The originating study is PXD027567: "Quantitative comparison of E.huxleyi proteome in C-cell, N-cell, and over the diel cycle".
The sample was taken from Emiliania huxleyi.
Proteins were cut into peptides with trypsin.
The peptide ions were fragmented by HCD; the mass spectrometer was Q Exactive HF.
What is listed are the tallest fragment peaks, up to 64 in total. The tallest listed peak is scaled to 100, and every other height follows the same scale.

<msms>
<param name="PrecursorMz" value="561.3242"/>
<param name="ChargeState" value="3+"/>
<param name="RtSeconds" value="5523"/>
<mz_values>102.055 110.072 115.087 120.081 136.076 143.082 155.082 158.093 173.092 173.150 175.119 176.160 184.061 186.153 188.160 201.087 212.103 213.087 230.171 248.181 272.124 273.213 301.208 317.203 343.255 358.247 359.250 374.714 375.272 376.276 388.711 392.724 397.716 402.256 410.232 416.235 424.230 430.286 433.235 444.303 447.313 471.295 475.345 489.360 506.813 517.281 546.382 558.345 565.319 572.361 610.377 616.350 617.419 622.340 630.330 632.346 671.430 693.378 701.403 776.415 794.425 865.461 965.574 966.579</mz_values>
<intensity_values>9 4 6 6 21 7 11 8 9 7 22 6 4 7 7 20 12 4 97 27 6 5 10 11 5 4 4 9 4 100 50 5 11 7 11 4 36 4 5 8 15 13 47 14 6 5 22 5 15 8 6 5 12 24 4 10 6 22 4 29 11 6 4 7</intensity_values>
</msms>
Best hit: (+229.16)-ATYGATAAEAAVK(+229.16) (99%)
Modifications: a TMT 6/10/11-plex tag on the N-terminus and a TMT 6/10/11-plex tag on K13; Molecular formula: C69[13C]8H126N16[15N]2O23; Calculated monoisotopic mass: 1680.9452 Da; Bond coverage: 11 of 12; Taxon: Emiliania huxleyi; Precursor neutral mass: 1680.951 Da; Order not shown by the fragments: A8-E9
Identified fragments:
102.055 imm(E)
136.076 imm(Y)
230.171 cleaved tag
272.124 int AAE
273.213 a(1)
301.208 b(1)
359.250 y(1)-NH3
376.276 y(1)
402.256 b(2)
475.345 y(2)
546.382 y(3)
565.319 b(3)
617.419 y(4)
622.340 b(4)
632.346 y(11)-NH3 2+
693.378 b(5)
776.415 b(6)-H2O
794.425 b(6)
865.461 b(7)